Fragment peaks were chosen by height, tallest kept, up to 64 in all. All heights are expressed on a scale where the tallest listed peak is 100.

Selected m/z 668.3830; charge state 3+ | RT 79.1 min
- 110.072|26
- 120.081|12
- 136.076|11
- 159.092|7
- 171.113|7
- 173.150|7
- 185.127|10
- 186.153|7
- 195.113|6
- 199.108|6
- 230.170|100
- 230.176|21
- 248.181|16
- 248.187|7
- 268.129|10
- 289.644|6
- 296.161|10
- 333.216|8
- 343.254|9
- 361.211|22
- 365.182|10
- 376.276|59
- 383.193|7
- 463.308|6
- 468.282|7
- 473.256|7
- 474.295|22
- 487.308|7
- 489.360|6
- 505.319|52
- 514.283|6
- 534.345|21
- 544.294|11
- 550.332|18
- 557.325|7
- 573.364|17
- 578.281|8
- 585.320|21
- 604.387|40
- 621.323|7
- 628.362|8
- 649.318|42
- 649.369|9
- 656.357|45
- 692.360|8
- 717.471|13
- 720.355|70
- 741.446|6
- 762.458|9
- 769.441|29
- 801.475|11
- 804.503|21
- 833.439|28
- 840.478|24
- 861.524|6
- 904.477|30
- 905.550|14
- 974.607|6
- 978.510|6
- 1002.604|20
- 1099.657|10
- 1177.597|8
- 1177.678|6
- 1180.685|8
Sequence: [TMT6plex]-SM[Oxidation]GGAAIAPPTSLVEK[TMT6plex]
Confidence: 0.99
Intensity explained: 64%
Bonds covered: 12 of 15
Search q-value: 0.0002
Protein match: Splicing factor 45 (RBM17, Q96I25)
Residues: 169-184
Species: Homo sapiens
Labelled peaks: 230.170 = intact tag | 720.355 = b6 | 376.276 = y1 | 505.319 = y2 | 656.357 = b6-CH4SO | 649.318 = b5 | 604.387 = y3 | 904.477 = b8 | 769.441 = b7-CH4SO | 833.439 = b7 | 840.478 = b8-CH4SO | 585.320 = b5-CH4SO | 804.503 = y5 | 1002.604 = y7 | 550.332 = y8²⁺ | 905.550 = y6 | 717.471 = y4 | 1099.657 = y8 | 296.161 = internal PPT | 578.281 = b4 | 692.360 = a6 | 383.193 = internal PPTS | 487.308 = y2-H2O | 621.323 = a5 | 514.283 = b4-CH4SO

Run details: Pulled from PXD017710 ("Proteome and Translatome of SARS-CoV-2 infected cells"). The material is from Homo sapiens. Sample conditions: run type: fraction series; material: cells; fraction: 6. Enzymatic digestion was performed using trypsin. Instrument used: Q Exactive HF. Fragmentation used: HCD.